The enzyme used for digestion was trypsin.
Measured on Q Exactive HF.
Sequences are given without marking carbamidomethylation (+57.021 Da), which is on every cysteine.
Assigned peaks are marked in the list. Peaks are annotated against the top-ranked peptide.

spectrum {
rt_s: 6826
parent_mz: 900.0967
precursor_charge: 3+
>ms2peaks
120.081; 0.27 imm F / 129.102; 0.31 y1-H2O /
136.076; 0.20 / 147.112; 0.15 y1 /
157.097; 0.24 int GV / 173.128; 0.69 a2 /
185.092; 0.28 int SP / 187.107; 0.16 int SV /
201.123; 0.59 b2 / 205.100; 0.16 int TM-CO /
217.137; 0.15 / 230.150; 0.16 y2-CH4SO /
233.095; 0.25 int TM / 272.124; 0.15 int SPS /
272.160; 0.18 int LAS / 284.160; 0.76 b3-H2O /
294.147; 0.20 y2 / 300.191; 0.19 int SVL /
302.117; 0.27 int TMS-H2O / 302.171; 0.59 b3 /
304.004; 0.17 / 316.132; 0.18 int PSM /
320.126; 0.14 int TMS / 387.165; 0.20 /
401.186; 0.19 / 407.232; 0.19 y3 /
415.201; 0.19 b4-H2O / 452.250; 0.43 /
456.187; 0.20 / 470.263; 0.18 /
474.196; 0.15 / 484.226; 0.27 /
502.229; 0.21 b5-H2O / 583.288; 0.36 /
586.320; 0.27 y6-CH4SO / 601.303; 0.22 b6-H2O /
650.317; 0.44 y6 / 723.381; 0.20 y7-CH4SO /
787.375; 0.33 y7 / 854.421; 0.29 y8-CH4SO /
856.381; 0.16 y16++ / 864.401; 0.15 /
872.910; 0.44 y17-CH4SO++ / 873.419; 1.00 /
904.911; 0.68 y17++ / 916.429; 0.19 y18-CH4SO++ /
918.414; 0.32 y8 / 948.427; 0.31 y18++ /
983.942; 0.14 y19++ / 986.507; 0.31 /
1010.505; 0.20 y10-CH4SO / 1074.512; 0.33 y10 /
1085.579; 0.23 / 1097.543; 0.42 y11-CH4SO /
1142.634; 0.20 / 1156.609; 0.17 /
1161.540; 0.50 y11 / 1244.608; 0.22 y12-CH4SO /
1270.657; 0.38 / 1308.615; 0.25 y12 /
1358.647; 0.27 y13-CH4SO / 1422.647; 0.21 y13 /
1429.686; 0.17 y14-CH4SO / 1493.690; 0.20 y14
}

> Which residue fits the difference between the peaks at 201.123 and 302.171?
The gap comes to 101.048. The residue that fits is threonine (T), residue mass 101.048.

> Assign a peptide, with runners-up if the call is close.
SLTMSVLASPSMANFSGVMHGGELM(+15.99)K, confident

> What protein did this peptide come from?
Thioesterase family protein (HCCG_01054, A0ABN0BA66), residues 22 to 47 (shared; other genes: 1).